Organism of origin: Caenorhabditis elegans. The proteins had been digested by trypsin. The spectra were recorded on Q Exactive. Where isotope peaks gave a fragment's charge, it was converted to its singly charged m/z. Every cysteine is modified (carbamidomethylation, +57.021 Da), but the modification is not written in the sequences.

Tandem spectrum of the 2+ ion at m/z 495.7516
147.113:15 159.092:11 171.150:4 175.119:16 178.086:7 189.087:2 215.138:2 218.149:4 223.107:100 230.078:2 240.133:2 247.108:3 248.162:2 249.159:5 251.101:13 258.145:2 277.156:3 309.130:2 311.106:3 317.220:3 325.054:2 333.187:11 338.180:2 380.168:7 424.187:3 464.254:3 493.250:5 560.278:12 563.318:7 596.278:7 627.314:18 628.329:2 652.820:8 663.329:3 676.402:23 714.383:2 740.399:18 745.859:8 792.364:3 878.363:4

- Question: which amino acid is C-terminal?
  That is lysine (K).

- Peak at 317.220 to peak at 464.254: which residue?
  Peak-to-peak difference 147.034; matches methionine (M) with oxidation, residue mass 147.035.

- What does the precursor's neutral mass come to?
  That works out to 989.489 Da: (m/z − 1.00728) × 2.

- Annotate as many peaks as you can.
  a2 223.107, y6-CH4SO 676.402, y6 740.399, y5 627.314, y1 147.113, b2 251.101, y5-CH4SO 563.318, internal YL-CO 249.159, y2 218.149, y4 464.254, internal LYM[Oxidation] 424.187, y3 317.220, internal YL 277.156, internal YM[Oxidation] 311.106, internal M[Oxidation]V 247.108

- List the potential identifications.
  * SYLYM[Oxidation]VAK (99%)

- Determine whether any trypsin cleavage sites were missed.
  There are none.

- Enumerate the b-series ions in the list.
  b2.

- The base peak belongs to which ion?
  The peak at m/z 223.107 is assigned to a2, which represents the first 2 residues (SY), charge 1+, minus CO.